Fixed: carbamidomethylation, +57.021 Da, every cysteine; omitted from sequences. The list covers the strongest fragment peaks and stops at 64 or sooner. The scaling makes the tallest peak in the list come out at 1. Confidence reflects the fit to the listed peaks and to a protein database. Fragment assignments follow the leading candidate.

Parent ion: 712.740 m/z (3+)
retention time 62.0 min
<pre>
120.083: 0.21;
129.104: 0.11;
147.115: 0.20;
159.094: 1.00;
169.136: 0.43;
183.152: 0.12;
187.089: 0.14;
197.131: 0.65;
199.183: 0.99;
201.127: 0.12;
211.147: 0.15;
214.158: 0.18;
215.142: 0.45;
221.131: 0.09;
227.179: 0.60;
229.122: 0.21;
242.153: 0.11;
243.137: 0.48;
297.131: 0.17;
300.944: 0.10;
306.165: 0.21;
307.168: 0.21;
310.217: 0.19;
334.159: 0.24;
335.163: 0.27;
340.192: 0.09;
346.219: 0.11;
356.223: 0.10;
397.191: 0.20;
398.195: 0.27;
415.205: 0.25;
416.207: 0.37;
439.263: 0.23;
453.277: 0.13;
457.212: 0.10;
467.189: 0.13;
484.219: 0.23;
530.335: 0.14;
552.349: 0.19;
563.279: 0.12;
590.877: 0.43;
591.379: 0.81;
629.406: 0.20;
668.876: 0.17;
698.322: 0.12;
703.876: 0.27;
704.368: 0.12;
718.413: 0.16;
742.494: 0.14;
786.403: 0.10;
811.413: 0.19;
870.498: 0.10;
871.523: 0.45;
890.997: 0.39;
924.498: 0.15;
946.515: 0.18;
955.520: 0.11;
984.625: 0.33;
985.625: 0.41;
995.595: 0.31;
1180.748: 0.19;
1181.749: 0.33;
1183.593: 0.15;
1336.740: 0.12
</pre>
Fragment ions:
- 199.183: a2
- 227.179: b2
- 890.997: y16²⁺
- 995.595: y9
- 439.263: int(IS[Formyl]PL)
- 120.083: imm F
- 147.115: y1
- 946.515: y17-H2O²⁺
- 668.876: y12²⁺
- 718.413: y13²⁺
- 453.277: b4
- 201.127: y2-NH3
- 1336.740: y12
- 955.520: y17²⁺
- 129.104: y1-H2O
- 356.223: b3
- 340.192: int(IEP)
Assignment: LIEPTFVFGHPLEIS[Formyl]PLAK [unlikely, 30%]

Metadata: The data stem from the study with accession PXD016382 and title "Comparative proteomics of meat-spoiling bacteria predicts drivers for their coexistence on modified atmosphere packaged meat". Experimental condition: material: bacterial cells; medium: meat simulation medium; time: exponential growth phase. Proteolysis was carried out with trypsin. Peptides were fragmented with HCD and the spectra were recorded on Q Exactive HF-X.